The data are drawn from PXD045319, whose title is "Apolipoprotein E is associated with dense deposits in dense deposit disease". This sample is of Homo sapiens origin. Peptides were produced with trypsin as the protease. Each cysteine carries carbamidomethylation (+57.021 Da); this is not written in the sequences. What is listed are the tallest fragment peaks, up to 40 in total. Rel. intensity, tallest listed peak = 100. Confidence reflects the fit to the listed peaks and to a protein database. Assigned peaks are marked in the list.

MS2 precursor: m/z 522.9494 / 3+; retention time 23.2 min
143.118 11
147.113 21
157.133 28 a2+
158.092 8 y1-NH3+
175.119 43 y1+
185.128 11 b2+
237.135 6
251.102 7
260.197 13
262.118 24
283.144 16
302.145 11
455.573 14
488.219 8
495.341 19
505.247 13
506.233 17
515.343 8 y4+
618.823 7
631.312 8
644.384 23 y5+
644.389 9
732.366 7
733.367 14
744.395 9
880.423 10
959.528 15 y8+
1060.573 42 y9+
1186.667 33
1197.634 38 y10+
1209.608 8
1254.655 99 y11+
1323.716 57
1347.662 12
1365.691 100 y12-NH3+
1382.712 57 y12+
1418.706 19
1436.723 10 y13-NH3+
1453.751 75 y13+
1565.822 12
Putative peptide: LAQGHTTVDELARR, probability 99%
Modifications: none | Chemical formula: C65H111N23O22 | Explained intensity: 59% | Protein's organism: Homo sapiens | Observed mass: 1565.826 Da | Stretches of unproven order: T7-D9, L11-R13